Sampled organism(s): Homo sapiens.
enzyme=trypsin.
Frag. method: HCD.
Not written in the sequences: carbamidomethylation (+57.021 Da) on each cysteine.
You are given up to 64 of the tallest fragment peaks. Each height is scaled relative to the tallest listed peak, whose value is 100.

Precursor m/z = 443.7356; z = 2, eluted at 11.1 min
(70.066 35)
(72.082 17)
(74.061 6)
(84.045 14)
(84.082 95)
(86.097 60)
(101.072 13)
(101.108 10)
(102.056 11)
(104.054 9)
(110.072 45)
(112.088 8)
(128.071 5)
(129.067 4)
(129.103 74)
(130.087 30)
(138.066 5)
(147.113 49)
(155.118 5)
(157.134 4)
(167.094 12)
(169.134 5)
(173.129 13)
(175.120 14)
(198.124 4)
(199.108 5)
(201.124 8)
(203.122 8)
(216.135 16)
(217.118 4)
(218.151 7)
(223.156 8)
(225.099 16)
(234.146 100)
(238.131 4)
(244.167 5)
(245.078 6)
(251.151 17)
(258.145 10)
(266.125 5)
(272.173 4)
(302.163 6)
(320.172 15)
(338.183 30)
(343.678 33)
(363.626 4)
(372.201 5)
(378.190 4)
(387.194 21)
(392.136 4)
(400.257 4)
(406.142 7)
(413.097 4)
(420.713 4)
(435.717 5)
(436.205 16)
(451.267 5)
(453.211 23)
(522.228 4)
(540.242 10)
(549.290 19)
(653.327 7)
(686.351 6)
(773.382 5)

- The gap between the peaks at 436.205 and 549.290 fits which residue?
  The observed gap, 113.085, agrees with the residue mass of leucine or isoleucine (L/I), 113.084.

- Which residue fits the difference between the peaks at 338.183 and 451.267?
  The step is 113.084; leucine or isoleucine (L/I) has residue mass 113.084 and matches it.

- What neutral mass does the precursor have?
  Taking the proton mass 1.00728 off the m/z and then multiplying by 2 gives 885.457 Da.

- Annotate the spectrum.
  147.113: y1+ +K; 234.146: y2+ +S; 436.205: y4+ +SD; 549.290: y5+ +L; 686.351: y6+ +H; 343.678: y6++; 773.382: y7+ +S; 387.194: y7++; 201.124: b2+ +LS; 338.183: b3+ +H; 451.267: b4+ +L; 653.327: b6+ +SD; 129.103: y1-H2O+; 130.087: y1-NH3+; 216.135: y2-H2O+; 217.118: y2-NH3+; 378.190: y7-H2O++; 320.172: b3-H2O+; 173.129: a2+; 223.156: internal-HL-CO; 225.099: internal-SH; 251.151: internal-HL; 453.211: internal-HLSD; 84.082: Imm-K-NH3; 86.097: Imm-L/I; 101.108: Imm-K; 110.072: Imm-H

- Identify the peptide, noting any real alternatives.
  LSHLSDSK (prob. 99%)